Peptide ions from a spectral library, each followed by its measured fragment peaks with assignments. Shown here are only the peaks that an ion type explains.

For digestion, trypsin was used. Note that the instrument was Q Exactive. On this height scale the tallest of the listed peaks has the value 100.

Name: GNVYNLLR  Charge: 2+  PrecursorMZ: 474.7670
136.076	26.5 [Y immonium],
155.045	9.8 [b(2)-NH3],
172.072	41.3 [b(2)],
175.119	19.0 [y(1)],
401.287	9.3 [y(3)],
515.330	55.8 [y(4)],
678.394	100.0 [y(5)],
777.460	32.9 [y(6)]
Probability correct: 99%

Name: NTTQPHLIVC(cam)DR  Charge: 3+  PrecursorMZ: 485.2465
101.071	10.6 [Q immonium],
110.072	21.9 [H immonium],
112.087	4.9 [R-NH3 immonium],
175.119	35.5 [y(1)],
188.103	14.9 [a(2)],
207.124	9.8 [internal PH-CO],
212.103	4.7 [internal TQ-H2O],
216.098	4.8 [b(2)],
223.156	4.8 [internal HL-CO],
230.114	9.6 [internal TQ],
235.119	37.6 [internal PH],
251.151	5.5 [internal HL],
260.107	5.5 [internal VC(cam)],
290.146	5.2 [y(2)],
348.203	5.8 [internal PHL],
433.150	6.8 [y(3)-NH3],
450.177	15.5 [y(3)],
549.245	57.7 [y(4)],
560.292	4.8 [y(9)-H2O(2+)],
662.330	96.8 [y(5)],
775.413	100.0 [y(6)],
912.471	74.2 [y(7)],
1009.525	96.6 [y(8)],
1120.564	21.2 [y(9)-NH3]
Probability correct: 99%

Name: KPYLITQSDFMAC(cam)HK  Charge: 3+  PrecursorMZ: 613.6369
129.102	47.5 [y(1)-H2O],
130.086	19.5 [y(1)-NH3],
136.076	24.7 [Y immonium],
147.113	18.8 [y(1)],
226.155	16.8 [b(2)],
230.113	17.7 [internal TQ],
233.128	23.0 [internal PY-CO],
249.160	14.0 [internal YL-CO],
261.123	47.5 [internal PY],
266.161	29.3 [y(2)-H2O],
277.155	17.2 [internal YL],
284.172	49.2 [y(2)],
298.097	21.3 [internal C(cam)H],
369.134	14.9 [internal AC(cam)H],
371.207	14.5 [b(3)-H2O],
374.208	64.6 [internal PYL],
389.218	11.5 [b(3)],
444.203	48.5 [y(3)],
485.278	8.7 [b(4)-NH3],
487.293	18.5 [internal PYLI],
502.303	70.6 [b(4)],
515.240	88.3 [y(4)],
587.392	11.2 [a(5)],
615.387	100.0 [b(5)],
646.281	94.2 [y(5)],
698.426	43.0 [b(6)-H2O],
716.436	47.3 [b(6)],
793.348	89.3 [y(6)],
844.492	19.5 [b(7)],
908.376	52.8 [y(7)],
977.397	11.0 [y(8)-H2O],
995.408	92.1 [y(8)],
1029.529	15.5 [b(9)-NH3],
1046.550	46.9 [b(9)],
1106.440	27.4 [y(9)-NH3],
1123.464	9.3 [y(9)],
1193.617	12.0 [b(10)],
1224.511	31.9 [y(10)],
1337.603	10.1 [y(11)]
Probability correct: 99%